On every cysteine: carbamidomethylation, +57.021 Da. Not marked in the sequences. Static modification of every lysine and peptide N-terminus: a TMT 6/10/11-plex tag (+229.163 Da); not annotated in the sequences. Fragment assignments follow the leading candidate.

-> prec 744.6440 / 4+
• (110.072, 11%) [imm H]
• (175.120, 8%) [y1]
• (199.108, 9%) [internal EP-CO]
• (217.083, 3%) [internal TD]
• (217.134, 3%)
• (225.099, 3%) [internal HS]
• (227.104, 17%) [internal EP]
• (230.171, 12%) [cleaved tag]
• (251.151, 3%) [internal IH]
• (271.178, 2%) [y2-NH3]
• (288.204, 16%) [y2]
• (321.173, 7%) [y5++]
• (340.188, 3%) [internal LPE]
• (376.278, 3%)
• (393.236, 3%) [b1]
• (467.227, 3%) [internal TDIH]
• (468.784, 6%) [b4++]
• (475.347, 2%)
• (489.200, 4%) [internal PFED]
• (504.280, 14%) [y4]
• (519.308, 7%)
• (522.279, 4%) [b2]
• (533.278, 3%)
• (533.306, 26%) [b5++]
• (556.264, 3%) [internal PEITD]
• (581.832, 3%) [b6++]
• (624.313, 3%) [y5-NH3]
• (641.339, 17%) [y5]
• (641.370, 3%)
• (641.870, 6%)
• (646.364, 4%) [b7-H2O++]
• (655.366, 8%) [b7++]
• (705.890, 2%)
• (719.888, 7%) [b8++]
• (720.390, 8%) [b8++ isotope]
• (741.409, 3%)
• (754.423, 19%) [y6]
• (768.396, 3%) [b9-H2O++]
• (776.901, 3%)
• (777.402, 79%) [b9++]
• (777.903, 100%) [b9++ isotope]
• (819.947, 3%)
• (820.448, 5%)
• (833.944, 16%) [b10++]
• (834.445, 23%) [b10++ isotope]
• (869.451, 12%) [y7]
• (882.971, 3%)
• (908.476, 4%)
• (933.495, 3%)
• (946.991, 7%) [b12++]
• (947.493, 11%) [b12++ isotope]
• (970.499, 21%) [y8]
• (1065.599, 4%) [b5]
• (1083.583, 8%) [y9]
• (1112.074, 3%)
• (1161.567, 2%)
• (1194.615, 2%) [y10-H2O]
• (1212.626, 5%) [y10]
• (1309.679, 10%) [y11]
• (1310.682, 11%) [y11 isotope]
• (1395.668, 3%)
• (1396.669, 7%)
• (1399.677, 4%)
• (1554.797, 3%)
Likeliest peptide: YEGKEPFEDLPEITDIHSEIR
Confidence in the match: near certain
Other candidates: none found
PTMs: only the fixed ones
Calculated monoisotopic mass: 2974.5330 Da
Mass error: +4.7 ppm
Matched intensity: 88%
Protein: Acyl-ACP thioesterase (Dhaf_3168, B8G1D8)
Species: Desulfitobacterium hafniense
Measured neutral mass: 2974.547 Da
Residues whose order the peaks leave open: G3-K4, S18-E19

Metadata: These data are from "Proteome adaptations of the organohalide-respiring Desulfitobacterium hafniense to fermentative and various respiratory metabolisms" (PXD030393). The sample analysed here came from Desulfitobacterium hafniense DCB-2. Sample conditions: strain: DCB-2; material: cells; extract: OFF-Gel peptide fraction; fraction: 01. Proteolysis: trypsin. Spectra were recorded on Orbitrap Fusion Lumos using HCD fragmentation.